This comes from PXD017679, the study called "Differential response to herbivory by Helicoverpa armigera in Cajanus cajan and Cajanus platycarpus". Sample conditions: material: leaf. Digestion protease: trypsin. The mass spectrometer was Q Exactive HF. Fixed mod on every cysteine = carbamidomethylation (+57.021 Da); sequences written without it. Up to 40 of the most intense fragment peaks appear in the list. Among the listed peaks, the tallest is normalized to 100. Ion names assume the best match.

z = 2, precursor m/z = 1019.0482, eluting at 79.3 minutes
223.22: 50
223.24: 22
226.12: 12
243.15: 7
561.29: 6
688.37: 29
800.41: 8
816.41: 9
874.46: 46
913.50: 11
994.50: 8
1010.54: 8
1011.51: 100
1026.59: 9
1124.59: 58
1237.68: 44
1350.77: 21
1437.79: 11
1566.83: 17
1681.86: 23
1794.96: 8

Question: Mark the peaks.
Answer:
226.12 b2-NH3
243.15 b2
688.37 y6
800.41 b7
874.46 y7
913.50 b8
994.50 y8-NH3
1010.54 parent-NH3 2+
1011.51 y8
1026.59 b9
1124.59 y9
1237.68 y10
1350.77 y11
1437.79 y12
1566.83 y13
1681.86 y14
1794.96 y15

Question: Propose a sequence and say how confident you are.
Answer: NKLDESLLIHWSGIQQR [99%]

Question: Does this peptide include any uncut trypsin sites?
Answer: 1 in total, after K2.